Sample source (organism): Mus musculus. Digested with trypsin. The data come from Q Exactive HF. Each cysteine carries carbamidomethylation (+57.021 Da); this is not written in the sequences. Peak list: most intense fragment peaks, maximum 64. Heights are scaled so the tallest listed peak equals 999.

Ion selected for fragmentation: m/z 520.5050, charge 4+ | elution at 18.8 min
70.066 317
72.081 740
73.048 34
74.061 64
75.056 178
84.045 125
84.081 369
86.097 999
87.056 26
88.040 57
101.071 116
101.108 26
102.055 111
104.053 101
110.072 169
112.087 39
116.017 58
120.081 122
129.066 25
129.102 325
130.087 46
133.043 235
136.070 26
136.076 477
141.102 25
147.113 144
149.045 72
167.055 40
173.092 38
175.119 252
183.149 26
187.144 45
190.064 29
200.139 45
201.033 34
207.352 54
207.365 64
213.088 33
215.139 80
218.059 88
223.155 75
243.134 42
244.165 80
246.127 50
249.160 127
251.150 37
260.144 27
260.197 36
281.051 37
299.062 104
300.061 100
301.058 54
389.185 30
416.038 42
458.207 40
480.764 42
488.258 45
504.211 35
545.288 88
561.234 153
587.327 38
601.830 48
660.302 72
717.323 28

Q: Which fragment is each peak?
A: {"175.12": "y(1) +R", "480.76": "y(8)^2+", "545.29": "y(9)^2+ +E", "601.83": "y(10)^2+ +L", "260.14": "b(2) +KM", "389.19": "b(3) +E", "504.21": "b(4) +D", "561.23": "b(5) +G", "660.30": "b(6) +V", "717.32": "b(7) +G", "101.11": "a(1)", "72.08": "Imm-V", "74.06": "Imm-T", "84.05": "Imm-E-H2O", "84.08": "Imm-K-NH3", "86.10": "Imm-L/I", "88.04": "Imm-D", "102.06": "Imm-E", "104.05": "Imm-M", "112.09": "Imm-R-NH3", "133.04": "Imm-C(cam)"}

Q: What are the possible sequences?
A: KMEDGVGCLETAEEAKRR
Match probability: 0.99

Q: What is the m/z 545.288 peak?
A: The ion at m/z 545.288 is y(9)^2+, corresponding to the last 9 residues (ETAEEAKRR), charge 2+.

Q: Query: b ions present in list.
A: b2, b3, b4, b5, b6 and b7.